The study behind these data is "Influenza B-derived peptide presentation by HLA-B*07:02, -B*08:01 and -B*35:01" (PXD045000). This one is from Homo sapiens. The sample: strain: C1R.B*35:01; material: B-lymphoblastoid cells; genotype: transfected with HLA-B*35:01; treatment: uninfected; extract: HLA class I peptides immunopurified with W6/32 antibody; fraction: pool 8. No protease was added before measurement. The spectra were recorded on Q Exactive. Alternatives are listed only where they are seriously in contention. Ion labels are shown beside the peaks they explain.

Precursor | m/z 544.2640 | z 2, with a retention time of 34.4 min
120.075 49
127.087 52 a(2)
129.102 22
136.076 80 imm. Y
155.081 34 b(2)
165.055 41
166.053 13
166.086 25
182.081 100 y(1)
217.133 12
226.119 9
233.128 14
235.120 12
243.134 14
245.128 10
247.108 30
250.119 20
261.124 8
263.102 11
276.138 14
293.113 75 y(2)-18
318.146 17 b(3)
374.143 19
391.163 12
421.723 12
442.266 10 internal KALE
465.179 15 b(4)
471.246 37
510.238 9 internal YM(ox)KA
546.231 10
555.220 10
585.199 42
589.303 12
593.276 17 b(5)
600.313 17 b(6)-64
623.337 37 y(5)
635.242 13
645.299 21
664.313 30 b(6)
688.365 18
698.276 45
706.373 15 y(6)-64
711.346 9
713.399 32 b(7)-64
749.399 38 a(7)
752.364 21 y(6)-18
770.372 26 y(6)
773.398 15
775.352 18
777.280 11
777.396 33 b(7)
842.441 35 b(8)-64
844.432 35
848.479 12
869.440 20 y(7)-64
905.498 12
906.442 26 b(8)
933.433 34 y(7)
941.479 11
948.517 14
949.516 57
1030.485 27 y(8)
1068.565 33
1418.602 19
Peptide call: GPYM(ox)KALEY (confidence 0.99)
PTMs: oxidation on M4 | Chemical formula: C50H74N10O15S | Theoretical neutral mass: 1086.5056 Da | Error: +7.2 ppm | Backbone bonds with an ion: 8 of 8 | Source protein: Phospholysine phosphohistidine inorganic pyrophosphate phosphatase (LHPP, Q9H008) | Position in protein: 170-178 | Protein's organism: Homo sapiens | Precursor neutral mass: 1086.513 Da